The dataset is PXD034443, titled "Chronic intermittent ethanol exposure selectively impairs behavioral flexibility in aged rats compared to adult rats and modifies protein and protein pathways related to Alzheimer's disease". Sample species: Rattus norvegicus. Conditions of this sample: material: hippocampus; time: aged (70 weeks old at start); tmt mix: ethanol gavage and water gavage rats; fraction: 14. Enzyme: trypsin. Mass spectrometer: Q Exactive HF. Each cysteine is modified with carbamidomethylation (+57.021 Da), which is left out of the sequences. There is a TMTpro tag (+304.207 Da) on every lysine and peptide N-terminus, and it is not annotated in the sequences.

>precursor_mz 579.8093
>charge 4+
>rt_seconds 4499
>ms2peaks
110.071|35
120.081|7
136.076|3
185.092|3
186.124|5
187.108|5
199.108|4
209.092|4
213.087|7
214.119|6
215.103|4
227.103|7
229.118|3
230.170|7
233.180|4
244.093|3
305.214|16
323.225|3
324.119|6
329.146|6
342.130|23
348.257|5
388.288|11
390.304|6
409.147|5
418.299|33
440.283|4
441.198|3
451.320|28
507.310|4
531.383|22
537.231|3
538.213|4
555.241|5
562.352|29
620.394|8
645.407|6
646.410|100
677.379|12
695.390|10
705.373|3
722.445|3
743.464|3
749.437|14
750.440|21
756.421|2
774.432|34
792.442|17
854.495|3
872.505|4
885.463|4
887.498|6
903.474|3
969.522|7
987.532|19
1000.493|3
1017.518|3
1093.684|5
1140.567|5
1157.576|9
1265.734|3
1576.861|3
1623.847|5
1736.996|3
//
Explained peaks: -
Ranked matches: unknown
Measured neutral mass: 2315.208 Da